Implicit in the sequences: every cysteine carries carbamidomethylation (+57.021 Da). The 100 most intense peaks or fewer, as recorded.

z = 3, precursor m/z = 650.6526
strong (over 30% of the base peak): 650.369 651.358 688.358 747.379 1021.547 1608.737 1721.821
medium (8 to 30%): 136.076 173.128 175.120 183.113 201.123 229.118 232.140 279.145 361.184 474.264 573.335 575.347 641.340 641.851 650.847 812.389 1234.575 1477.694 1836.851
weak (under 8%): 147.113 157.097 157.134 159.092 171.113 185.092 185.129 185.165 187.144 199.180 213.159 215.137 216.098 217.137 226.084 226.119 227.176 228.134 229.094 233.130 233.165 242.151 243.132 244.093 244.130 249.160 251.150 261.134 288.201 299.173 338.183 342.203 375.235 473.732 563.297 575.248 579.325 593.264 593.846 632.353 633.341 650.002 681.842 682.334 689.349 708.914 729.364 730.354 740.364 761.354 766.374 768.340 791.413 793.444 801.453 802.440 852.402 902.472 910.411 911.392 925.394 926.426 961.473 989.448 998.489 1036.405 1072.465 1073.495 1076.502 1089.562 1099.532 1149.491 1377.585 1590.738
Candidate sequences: {"LDIMDKGTDCLDVLEGR": "firm"}
Theoretical neutral mass: 1948.9234 Da | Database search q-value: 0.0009 | Source protein: Phragmoplastin DRP1C (DRP1C, Q8LF21) | Position in protein: 214-230 | Species: Arabidopsis thaliana | Precursor neutral mass: 1948.936 Da | Residues the ladder does not order: G7-T8
Annotation: 175.120 is y1, 185.165 is int. VL-CO, 201.123 is a2, 213.159 is int. VL, 215.137 is int. LE-CO, 229.118 is b2, 232.140 is y2, 243.132 is int. LE, 244.130 is int. DK, 342.203 is b3, 361.184 is y3, 474.264 is y4, 573.335 is y5, 575.248 is b10++, 681.842 is y12++, 688.358 is y6, 730.354 is y13-H2O++, 801.453 is y7, 852.402 is y15-H2O++, 910.411 is y16-NH3++, 961.473 is y8, 989.448 is b9, 1076.502 is y9, 1149.491 is b10, 1234.575 is y11, 1377.585 is b12, 1477.694 is y13, 1590.738 is y14-H2O, 1608.737 is y14, 1721.821 is y15, 1836.851 is y16

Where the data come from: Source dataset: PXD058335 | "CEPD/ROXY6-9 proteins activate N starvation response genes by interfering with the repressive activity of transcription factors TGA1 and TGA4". Organism of origin: Arabidopsis thaliana. The sample: strain: Col-0; material: root; treatment: biotin 150 µM, 1 h; extract: streptavidin pull-down of biotinylated proteins. Digestion enzyme: trypsin. Acquisition was done on Q Exactive HF. Processing: isotope clusters collapsed and converted to charge 1; other peaks left as measured.